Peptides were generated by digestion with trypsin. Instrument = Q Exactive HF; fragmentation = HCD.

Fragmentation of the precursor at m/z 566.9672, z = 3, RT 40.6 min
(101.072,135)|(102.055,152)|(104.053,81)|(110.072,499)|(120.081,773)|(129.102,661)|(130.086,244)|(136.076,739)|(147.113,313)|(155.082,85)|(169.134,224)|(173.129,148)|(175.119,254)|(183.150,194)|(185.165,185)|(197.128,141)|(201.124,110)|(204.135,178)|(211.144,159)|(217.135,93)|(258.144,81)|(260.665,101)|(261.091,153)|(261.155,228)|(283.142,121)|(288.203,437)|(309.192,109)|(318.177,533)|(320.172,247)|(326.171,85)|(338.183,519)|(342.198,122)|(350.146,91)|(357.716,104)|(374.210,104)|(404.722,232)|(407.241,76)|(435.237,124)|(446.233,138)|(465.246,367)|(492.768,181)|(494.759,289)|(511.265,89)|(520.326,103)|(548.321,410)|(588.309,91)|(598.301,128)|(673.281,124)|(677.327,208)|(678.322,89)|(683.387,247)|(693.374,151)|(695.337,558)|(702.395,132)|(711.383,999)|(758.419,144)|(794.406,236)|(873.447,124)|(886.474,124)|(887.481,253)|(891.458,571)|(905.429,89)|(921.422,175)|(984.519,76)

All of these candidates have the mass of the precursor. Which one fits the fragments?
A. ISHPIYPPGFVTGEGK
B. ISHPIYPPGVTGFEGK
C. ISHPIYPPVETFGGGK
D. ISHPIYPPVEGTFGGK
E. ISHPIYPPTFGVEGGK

Selected: C, ISHPIYPPVETFGGGK. Matched b and y ions stand at 12 for A, 12 for B, 16 for C, 14 for D and 13 for E.

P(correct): 0.99
Peak identities: 711.38 = b6 | 120.08 = imm(F) | 136.08 = imm(Y) | 129.10 = y1-H2O | 891.46 = y9 | 695.34 = y7 | 318.18 = y4 | 338.18 = b3 | 110.07 = imm(H) | 548.32 = b5 | 465.25 = y5 | 147.11 = y1 | 494.76 = y10^2+ | 887.48 = b8-H2O | 320.17 = b3-H2O | 683.39 = a6 | 130.09 = y1-NH3 | 794.41 = y8 | 404.72 = b7^2+ | 261.16 = y3 | 169.13 = int PV-CO | 677.33 = y7-H2O | 183.15 = int PI-CO | 204.14 = y2 | 211.14 = int PI | 102.06 = imm(E) | 693.37 = b6-H2O | 173.13 = a2 | 197.13 = int PV | 446.23 = y9^2+ | 873.45 = y9-H2O | 435.24 = b4 | 201.12 = b2 | 374.21 = int PIY | 520.33 = a5 | 511.27 = int HPIY | 326.17 = int PVE | 407.24 = a4